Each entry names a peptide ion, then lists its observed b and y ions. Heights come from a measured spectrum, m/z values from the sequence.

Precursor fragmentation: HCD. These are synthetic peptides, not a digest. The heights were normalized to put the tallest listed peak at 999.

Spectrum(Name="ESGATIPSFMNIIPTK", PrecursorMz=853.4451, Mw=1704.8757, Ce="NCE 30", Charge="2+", msms={1147.618: (999, "y10"), 345.213: (270, "y3"), 446.188: (90, "b5"), 1260.702: (80, "y11"), 458.297: (70, "y4"), 1361.750: (60, "y12"), 345.140: (50, "b4"), 559.272: (50, "b6"), 574.313: (50, "y10^2"), 274.103: (40, "b3"), 1050.565: (30, "y9"), 147.113: (20, "y1"), 248.160: (20, "y2"), 685.424: (20, "y6"), 816.465: (20, "y7"), 963.533: (20, "y8")})

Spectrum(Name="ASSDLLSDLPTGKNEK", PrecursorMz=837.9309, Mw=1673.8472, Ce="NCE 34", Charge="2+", msms={773.415: (999, "y7"), 1088.558: (669, "y10"), 886.499: (410, "y8"), 361.135: (360, "b4"), 1201.642: (310, "y11"), 474.219: (270, "b5"), 575.315: (210, "y5"), 159.076: (170, "b2"), 1001.526: (160, "y9"), 390.198: (150, "y3"), 587.304: (80, "b6"), 676.362: (80, "y6"), 147.113: (70, "y1"), 518.293: (70, "y4"), 789.362: (50, "b8"), 1314.726: (50, "y12"), 601.325: (40, "y11^2"), 276.155: (30, "y2"), 246.108: (20, "b3"), 501.267: (20, "y9^2"), 544.783: (20, "y10^2"), 657.867: (20, "y12^2"), 674.336: (20, "b7"), 715.380: (20, "y13^2"), 758.896: (20, "y14^2"), 802.412: (20, "y15^2"), 1429.753: (20, "y13")})

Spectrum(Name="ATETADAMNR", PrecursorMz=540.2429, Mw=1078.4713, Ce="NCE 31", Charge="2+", msms={778.351: (999, "y7"), 606.266: (709, "y5"), 677.304: (679, "y6"), 907.394: (619, "y8"), 491.239: (519, "y4"), 173.092: (370, "b2"), 420.202: (210, "y3"), 289.162: (170, "y2"), 175.119: (160, "y1"), 403.182: (80, "b4"), 302.135: (50, "b3"), 474.219: (40, "b5"), 339.155: (30, "y6^2"), 504.724: (30, "y9^2"), 589.246: (30, "b6"), 660.284: (20, "b7")})

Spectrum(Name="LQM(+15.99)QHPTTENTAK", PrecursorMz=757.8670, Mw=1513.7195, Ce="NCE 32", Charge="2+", msms={861.431: (999, "y8"), 242.150: (240, "b2"), 654.303: (230, "b5"), 998.490: (230, "y9"), 637.296: (210, "y11^2"), 147.113: (160, "y1"), 218.150: (120, "y2"), 389.185: (100, "b3"), 433.241: (100, "y4"), 1273.584: (90, "y11"), 499.749: (80, "y9^2"), 517.244: (80, "b4"), 319.198: (70, "y3"), 764.378: (70, "y7"), 663.331: (60, "y6"), 1126.549: (60, "y10"), 1082.494: (50, "b9"), 701.325: (40, "y12^2"), 598.772: (20, "b10^2"), 649.296: (20, "b11^2"), 852.403: (20, "b7"), 1196.536: (20, "b10"), 1297.584: (20, "b11"), 1368.621: (20, "b12")})

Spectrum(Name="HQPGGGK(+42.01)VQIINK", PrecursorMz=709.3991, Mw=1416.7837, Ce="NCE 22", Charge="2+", msms={1152.674: (999, "y11"), 266.125: (779, "b2"), 640.870: (170, "y12^2"), 1157.643: (60, "b11"), 261.156: (50, "y2"), 374.240: (30, "y3"), 522.783: (30, "b10^2"), 576.840: (30, "y11^2"), 1044.558: (30, "b10"), 615.382: (20, "y5"), 803.416: (20, "b8"), 931.474: (20, "b9"), 1271.686: (20, "b12"), 147.113: (10, "y1"), 466.241: (10, "b9^2"), 487.324: (10, "y4"), 579.325: (10, "b11^2"), 636.346: (10, "b12^2"), 714.451: (10, "y6")})

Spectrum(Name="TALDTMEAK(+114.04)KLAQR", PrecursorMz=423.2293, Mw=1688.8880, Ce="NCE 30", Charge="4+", msms={702.867: (999, "y11^2"), 529.309: (889, "y8^2"), 464.788: (729, "y7^2"), 645.353: (679, "y10^2"), 615.394: (549, "y5"), 487.299: (509, "y4"), 594.830: (500, "y9^2"), 173.092: (490, "b2"), 374.215: (480, "y3"), 429.269: (350, "y6^2"), 694.366: (310, "b12^2"), 175.119: (210, "y1"), 502.251: (190, "b5"), 303.178: (160, "y2"), 401.203: (120, "b4"), 857.532: (120, "y6"), 928.569: (120, "y7"), 1057.611: (90, "y8"), 286.176: (60, "b3"), 759.409: (50, "y12^2"), 308.200: (30, "y5^2"), 396.889: (30, "y9^3")})

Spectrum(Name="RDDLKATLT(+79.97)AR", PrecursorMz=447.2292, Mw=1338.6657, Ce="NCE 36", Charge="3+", msms={387.162: (999, "b3"), 500.246: (240, "b4"), 175.119: (140, "y1"), 246.156: (110, "y2"), 628.341: (110, "b5"), 350.193: (90, "b6^2"), 272.135: (80, "b2"), 400.717: (10, "b7^2"), 699.378: (10, "b6")})

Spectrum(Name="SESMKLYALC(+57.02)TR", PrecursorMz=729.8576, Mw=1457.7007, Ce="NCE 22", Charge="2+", msms={783.382: (999, "y6"), 621.820: (939, "y10^2"), 896.466: (919, "y7"), 676.333: (689, "b6"), 620.318: (380, "y5"), 839.397: (380, "b7"), 549.281: (340, "y4"), 1024.561: (340, "y8"), 563.249: (310, "b5"), 304.114: (300, "b3"), 1023.518: (290, "b9"), 436.197: (110, "y3"), 512.784: (110, "y8^2"), 910.434: (110, "b8"), 435.154: (100, "b4"), 276.167: (80, "y2"), 217.082: (70, "b2")})

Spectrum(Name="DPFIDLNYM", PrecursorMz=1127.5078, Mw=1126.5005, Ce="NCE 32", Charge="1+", msms={360.155: (999, "b3"), 473.239: (509, "b4"), 588.266: (460, "b5"), 213.087: (280, "b2"), 701.350: (200, "b6"), 313.122: (60, "y2"), 815.393: (60, "b7"), 978.457: (30, "b8"), 427.165: (10, "y3")})